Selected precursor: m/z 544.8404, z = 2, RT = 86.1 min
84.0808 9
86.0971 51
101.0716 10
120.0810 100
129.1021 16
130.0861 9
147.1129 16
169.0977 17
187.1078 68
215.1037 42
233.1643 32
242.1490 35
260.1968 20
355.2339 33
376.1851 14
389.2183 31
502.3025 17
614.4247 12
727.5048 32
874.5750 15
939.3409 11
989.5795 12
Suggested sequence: VDFIQLLLK (very strong)
Molecular formula: C53H89N11O13
Explained intensity: 88%
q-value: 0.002
Taxon: Dreissena polymorpha
Precursor neutral mass: 1087.666 Da
Residues the ladder does not order: V1-D2, Q5-L7
Interpreted peaks:
Imm-K-NH3 84.0808
Imm-L/I 86.0971
Imm-Q 101.0716
Imm-F 120.0810
y1-H2O 129.1021
y1-NH3 130.0861
y1 147.1129
a2 187.1078
b2 215.1037
int(IQ) 242.1490
y2 260.1968
int(IQL) 355.2339
int(DFI) 376.1851
int(FIQ) 389.2183
int(FIQL) 502.3025
y5 614.4247
y6 727.5048
y7 874.5750

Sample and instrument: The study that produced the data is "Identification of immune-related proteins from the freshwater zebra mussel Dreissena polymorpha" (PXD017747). Sample: Dreissena polymorpha. Digest: trypsin. Instrument for these spectra: Q Exactive HF.